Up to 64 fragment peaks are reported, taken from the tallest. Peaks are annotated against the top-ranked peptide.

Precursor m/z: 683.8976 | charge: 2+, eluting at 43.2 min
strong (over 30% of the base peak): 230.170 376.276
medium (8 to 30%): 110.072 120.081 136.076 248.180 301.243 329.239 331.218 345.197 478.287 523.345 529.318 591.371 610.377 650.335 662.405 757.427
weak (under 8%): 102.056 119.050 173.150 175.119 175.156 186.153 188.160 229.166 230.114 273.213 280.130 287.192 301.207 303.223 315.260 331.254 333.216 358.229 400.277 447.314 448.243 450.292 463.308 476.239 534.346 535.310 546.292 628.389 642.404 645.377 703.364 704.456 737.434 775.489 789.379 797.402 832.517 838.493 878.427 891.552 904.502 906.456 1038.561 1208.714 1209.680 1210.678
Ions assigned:
y1: 376.276
y2: 463.308
y3: 610.377
y5: 838.493
y7: 1038.561
b1: 329.239
b2: 400.277
b3: 529.318
b4: 642.404
b5: 757.427
b6: 904.502
a1: 301.243
imm E: 102.056
imm F: 120.081
intact tag: 230.170
Hits:
#1 [TMT6plex]-VAELDFSK[TMT6plex] (confidence 0.99)
Mass error: -7.5 ppm | Intensity explained: 45% | Bond coverage: 7 of 7 | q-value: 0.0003
Probable co-eluting peptide: [TMT6plex]-TFLLQSAK[TMT6plex] (2+), giving y2 447.314, b2 478.287, y3 534.346, b3 591.371, y4 662.405, b4 704.456, y5 775.489, b5 832.517

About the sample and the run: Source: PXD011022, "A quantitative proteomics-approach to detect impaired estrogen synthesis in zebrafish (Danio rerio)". Biological source: Danio rerio. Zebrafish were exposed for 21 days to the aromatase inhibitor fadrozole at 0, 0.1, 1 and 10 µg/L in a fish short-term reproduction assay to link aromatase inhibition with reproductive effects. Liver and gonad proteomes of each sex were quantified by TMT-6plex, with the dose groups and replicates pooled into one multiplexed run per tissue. Sample conditions: material: testis; time: 21 days exposure. The proteins underwent trypsin digestion. Spectrometer: Q Exactive.